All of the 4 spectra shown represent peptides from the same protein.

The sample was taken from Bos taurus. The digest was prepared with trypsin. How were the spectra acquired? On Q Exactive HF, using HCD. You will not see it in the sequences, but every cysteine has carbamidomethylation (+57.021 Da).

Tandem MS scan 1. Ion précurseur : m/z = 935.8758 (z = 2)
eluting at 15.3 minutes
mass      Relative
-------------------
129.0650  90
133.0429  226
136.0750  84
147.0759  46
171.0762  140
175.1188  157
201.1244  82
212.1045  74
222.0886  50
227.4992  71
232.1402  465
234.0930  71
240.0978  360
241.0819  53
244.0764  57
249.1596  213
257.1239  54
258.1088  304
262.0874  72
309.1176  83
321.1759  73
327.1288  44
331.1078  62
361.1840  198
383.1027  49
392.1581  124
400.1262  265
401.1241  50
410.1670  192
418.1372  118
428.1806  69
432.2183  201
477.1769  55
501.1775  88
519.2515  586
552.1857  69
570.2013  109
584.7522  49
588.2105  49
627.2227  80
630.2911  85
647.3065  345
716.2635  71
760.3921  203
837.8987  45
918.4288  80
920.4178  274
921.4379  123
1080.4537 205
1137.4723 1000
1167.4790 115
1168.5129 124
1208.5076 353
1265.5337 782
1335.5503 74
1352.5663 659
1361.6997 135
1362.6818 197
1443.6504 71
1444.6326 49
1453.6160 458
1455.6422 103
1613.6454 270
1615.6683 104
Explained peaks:
  175.1188 y1
  232.1402 y2
  361.1840 y3
  432.2183 y4
  519.2515 y5
  647.3065 y6
  760.3921 y7
  920.4178 y8
  1080.4537 y9
  1137.4723 y10
  1208.5076 y11
  1265.5337 y12
  1352.5663 y13
  1453.6160 y14
  1613.6454 y15
  258.1088 b2
  418.1372 b3
  630.2911 y6-NH3
  1335.5503 y13-NH3
  240.0978 b2-H2O
  241.0819 b2-NH3
  400.1262 b3-H2O
  501.1775 b4-H2O
  588.2105 b5-H2O
  716.2635 b7-H2O
  129.0650 int(GA)
  244.0764 int(CT-H2O)
  262.0874 int(CT)
  477.1769 int(QCTS)
  133.0429 imm(C(cam))
Shortlist:
* EQCTSGAGCCLQSAEGR, 99%

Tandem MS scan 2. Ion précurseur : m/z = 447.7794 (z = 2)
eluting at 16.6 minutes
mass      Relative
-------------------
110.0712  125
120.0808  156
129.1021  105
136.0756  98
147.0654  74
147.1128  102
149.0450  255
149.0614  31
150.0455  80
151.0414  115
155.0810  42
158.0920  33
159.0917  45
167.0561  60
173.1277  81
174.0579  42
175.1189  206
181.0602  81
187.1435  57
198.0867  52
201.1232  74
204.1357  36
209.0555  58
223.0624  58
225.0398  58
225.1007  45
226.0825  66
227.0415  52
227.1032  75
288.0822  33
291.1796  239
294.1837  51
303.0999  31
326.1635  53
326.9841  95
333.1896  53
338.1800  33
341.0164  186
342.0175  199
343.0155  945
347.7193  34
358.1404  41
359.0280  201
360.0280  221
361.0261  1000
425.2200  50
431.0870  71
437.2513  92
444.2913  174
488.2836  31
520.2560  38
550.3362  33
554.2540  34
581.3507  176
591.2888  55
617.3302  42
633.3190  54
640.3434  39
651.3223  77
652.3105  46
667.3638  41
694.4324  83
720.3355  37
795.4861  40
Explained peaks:
  175.1189 y1
  444.2913 y4
  581.3507 y5
  291.1796 y5++
  694.4324 y6
  347.7193 y6++
  795.4861 y7
  201.1232 b2
  158.0920 y1-NH3
  173.1277 a2
  110.0712 imm(H)
Shortlist:
* VTIHGVIR, 99%

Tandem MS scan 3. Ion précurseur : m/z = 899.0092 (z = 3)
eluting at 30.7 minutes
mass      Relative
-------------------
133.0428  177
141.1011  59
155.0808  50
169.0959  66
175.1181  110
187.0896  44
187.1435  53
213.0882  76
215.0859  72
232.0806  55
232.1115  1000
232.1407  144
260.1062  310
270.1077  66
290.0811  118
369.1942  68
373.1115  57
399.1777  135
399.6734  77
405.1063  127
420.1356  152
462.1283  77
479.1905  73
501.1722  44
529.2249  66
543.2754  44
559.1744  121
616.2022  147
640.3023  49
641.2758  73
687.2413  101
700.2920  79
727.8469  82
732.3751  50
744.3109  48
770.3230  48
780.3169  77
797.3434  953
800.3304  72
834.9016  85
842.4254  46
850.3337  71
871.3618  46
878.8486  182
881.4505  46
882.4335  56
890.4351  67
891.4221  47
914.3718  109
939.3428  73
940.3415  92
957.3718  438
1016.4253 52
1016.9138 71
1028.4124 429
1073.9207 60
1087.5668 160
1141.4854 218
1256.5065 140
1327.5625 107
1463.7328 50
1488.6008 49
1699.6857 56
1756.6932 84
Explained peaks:
  175.1181 y1
  232.1407 y2
  369.1942 y3
  529.2249 y4
  700.2920 y6
  797.3434 y7
  399.1777 y7++
  957.3718 y8
  479.1905 y8++
  1028.4124 y9
  1141.4854 y10
  1256.5065 y11
  1327.5625 y12
  744.3109 y13++
  1699.6857 y15
  850.3337 y15++
  1756.6932 y16
  878.8486 y16++
  914.3718 y17++
  1016.4253 y19++
  1073.9207 y20++
  260.1062 b2
  420.1356 b3
  939.3428 b8
  780.3169 y7-NH3
  940.3415 y8-NH3
  133.0428 a1
  232.1115 a2
  155.0808 int(GP)
  213.0882 int(PD)
  270.1077 int(GPD)
  290.0811 int(CE)
  405.1063 int(CED)
  462.1283 int(CEDG)
Shortlist:
* CVCEDGFAGPDCADLACPGNCHGR, 99%

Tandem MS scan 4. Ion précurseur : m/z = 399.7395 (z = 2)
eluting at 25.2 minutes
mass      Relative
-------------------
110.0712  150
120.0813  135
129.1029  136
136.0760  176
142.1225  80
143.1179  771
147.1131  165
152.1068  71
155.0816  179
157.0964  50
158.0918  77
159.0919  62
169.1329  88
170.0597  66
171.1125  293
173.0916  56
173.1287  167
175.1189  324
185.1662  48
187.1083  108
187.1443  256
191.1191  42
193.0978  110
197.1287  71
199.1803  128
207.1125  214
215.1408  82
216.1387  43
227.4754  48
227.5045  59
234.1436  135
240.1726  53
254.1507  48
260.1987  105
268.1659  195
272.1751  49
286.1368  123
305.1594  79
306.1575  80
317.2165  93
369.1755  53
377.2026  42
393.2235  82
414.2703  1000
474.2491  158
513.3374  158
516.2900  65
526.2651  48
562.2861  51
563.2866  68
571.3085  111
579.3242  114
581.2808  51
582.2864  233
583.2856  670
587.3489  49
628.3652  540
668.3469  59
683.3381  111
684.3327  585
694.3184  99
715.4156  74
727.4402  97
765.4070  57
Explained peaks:
  147.1131 y1
  260.1987 y2
  317.2165 y3
  414.2703 y4
  513.3374 y5
  628.3652 y6
  727.4402 y7
  171.1125 b2
  286.1368 b3
  129.1029 y1-H2O
  143.1179 a2
  254.1507 int(VPG)
  268.1659 int(PGL)
  369.1755 int(DVPG)
Shortlist:
* AVDVPGLK, 99%

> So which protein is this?
Tenascin (TNC, F1MRZ6).